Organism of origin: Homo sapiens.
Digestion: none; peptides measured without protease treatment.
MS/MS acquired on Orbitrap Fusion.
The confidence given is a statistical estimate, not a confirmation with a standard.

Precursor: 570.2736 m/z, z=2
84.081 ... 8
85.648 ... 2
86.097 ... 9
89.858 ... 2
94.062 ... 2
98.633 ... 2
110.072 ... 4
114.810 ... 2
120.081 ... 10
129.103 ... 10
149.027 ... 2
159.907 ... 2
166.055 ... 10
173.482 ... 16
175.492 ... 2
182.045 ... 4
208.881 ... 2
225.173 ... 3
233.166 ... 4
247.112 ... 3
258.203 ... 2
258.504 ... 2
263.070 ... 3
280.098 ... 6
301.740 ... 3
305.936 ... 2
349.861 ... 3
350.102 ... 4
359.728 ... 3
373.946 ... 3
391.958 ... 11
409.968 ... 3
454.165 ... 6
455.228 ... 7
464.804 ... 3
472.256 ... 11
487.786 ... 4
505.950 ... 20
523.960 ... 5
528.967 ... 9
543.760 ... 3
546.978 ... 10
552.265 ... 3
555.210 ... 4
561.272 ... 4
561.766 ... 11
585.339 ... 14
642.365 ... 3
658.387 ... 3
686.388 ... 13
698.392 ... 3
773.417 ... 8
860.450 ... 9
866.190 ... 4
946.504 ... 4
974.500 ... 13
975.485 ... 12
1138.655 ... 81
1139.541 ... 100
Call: RLSDITSSNM[Oxidation] (very strong, 99%)
Mods: oxidation on M10; Elemental formula: C44H78N14O19S; Intensity explained: 46%; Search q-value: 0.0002; Source protein: Shieldin complex subunit 2 (SHLD2, Q86V20)
Peak annotations: 166.055: y1; 280.098: y2; 454.165: y4; 555.210: y5; 472.256: b4; 585.339: b5; 686.388: b6; 773.417: b7; 860.450: b8; 974.500: b9; 263.070: y2-NH3; 350.102: y3-NH3; 455.228: b4-NH3; 946.504: a9; 561.272: parent-H2O²⁺; 561.766: parent-NH3²⁺; 1139.541: parent; 86.097: immonium L/I